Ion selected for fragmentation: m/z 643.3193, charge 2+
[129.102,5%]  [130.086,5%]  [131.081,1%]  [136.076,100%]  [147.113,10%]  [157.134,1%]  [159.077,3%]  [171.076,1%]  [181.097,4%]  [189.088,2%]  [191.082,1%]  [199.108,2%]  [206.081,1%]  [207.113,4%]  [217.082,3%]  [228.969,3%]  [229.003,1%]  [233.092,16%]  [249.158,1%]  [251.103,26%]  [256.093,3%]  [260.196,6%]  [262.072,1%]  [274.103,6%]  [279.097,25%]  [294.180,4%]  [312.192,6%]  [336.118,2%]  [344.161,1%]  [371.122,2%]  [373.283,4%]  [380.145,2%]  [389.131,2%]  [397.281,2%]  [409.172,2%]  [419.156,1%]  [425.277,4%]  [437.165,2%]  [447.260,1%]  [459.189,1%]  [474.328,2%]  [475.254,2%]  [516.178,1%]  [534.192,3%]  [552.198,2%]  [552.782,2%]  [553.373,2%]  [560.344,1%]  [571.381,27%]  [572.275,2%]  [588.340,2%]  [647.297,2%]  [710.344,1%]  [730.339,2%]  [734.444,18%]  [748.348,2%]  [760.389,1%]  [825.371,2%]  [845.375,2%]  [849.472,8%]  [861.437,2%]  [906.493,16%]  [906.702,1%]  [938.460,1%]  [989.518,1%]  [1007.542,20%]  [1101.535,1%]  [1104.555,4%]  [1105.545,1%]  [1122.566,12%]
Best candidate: YDTGDYPTLLK
Probability correct: 0.99
Mods: none; Calculated monoisotopic mass: 1284.6238 Da; Precursor mass error: +0.2 ppm; Bonds covered: 10 of 10; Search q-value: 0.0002; Neutral mass: 1284.624 Da; Residues whose order the peaks leave open: none
Fragment ions: 147.11 = y1; 260.20 = y2; 373.28 = y3; 474.33 = y4; 571.38 = y5; 734.44 = y6; 849.47 = y7; 906.49 = y8; 1007.54 = y9; 1122.57 = y10; 279.10 = b2; 380.15 = b3; 437.17 = b4; 552.20 = b5; 129.10 = y1-H2O; 130.09 = y1-NH3; 553.37 = y5-H2O; 1104.56 = y10-H2O; 1105.55 = y10-NH3; 552.78 = y10-H2O^2+; 419.16 = b4-H2O; 251.10 = a2; 409.17 = a4; 131.08 = internal-TG-CO; 159.08 = internal-TG; 181.10 = internal-PT-H2O; 189.09 = internal-DT-CO; 199.11 = internal-PT; 217.08 = internal-DT; 256.09 = internal-DTG-H2O; 274.10 = internal-DTG; 294.18 = internal-PTL-H2O; 312.19 = internal-PTL; 336.12 = internal-GDY; 389.13 = internal-DTGD; 425.28 = internal-PTLL; 475.25 = internal-YPTL; 136.08 = imm. Y

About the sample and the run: The sample: organism: Metallosphaera javensis and Candidatus Micrarchaeota ARM-1; material: whole cells; treatment: co-culture with symbiont ARM-1. Digested with trypsin. MS/MS on Orbitrap Exploris 480, fragmentation by HCD.